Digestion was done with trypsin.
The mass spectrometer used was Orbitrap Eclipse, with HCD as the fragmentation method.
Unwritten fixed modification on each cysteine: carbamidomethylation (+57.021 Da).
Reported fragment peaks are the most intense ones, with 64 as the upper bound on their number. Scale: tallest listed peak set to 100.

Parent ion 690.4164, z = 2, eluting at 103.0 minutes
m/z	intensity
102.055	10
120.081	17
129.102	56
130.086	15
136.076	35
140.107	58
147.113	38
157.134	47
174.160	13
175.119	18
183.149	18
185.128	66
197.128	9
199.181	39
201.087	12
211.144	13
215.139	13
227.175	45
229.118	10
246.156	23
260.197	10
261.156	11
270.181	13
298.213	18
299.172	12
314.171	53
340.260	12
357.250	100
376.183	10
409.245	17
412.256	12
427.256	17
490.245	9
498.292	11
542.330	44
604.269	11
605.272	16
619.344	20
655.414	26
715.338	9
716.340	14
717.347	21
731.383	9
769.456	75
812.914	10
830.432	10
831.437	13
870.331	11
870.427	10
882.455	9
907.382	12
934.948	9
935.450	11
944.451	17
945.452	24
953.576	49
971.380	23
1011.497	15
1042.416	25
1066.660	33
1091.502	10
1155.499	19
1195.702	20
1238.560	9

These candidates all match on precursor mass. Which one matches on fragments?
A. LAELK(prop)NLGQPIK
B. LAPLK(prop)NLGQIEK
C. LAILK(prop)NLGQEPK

A, namely LAELK(prop)NLGQPIK.

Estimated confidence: 90%
Fragment assignments: 102.055 (immonium E); 129.102 (y1-H2O); 130.086 (y1-NH3); 147.113 (y1); 157.134 (a2); 183.149 (int(PI-CO)); 185.128 (b2); 201.087 (int(AE)); 211.144 (int(PI)); 260.197 (y2); 298.213 (int(LK(prop))); 299.172 (int(K(prop)N)); 314.171 (b3); 357.250 (y3); 409.245 (b4-H2O); 412.256 (int(LK(prop)N)); 427.256 (b4); 498.292 (int(AELK(prop))); 542.330 (y5); 655.414 (y6); 769.456 (y7); 953.576 (y8); 1066.660 (y9); 1195.702 (y10)